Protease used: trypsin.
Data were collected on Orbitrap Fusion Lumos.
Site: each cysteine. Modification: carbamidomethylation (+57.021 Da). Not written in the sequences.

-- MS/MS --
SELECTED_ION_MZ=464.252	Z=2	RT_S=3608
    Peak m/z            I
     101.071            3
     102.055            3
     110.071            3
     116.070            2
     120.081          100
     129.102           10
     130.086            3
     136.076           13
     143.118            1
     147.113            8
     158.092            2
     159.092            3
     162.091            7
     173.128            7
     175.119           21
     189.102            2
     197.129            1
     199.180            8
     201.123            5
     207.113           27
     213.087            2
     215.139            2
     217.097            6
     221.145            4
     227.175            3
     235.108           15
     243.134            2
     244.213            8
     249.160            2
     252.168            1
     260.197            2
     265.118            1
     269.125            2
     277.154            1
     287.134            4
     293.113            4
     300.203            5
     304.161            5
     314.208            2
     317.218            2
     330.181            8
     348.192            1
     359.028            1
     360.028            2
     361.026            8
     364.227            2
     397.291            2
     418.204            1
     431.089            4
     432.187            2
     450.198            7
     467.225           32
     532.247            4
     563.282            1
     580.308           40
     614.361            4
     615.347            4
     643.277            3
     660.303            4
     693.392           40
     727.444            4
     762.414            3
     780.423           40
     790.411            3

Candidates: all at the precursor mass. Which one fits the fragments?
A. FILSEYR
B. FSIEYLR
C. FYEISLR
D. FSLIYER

D. Counting the matched b and y ions gives 3 for A, 6 for B, 2 for C and 8 for D.

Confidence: 99%
Fragment ions:
102.055 → E immonium
120.081 → F immonium
136.076 → Y immonium
158.092 → y1-NH3
173.128 → internal-SL-CO
175.119 → y1
199.180 → internal-LI-CO
201.123 → internal-SL
207.113 → a2
217.097 → b2-H2O
227.175 → internal-LI
235.108 → b2
249.160 → internal-IY-CO
265.118 → internal-YE-CO
277.154 → internal-IY
287.134 → y2-NH3
293.113 → internal-YE
304.161 → y2
314.208 → internal-SLI
330.181 → b3-H2O
348.192 → b3
450.198 → y3-NH3
467.225 → y3
563.282 → y4-NH3
580.308 → y4
693.392 → y5
762.414 → y6-H2O
780.423 → y6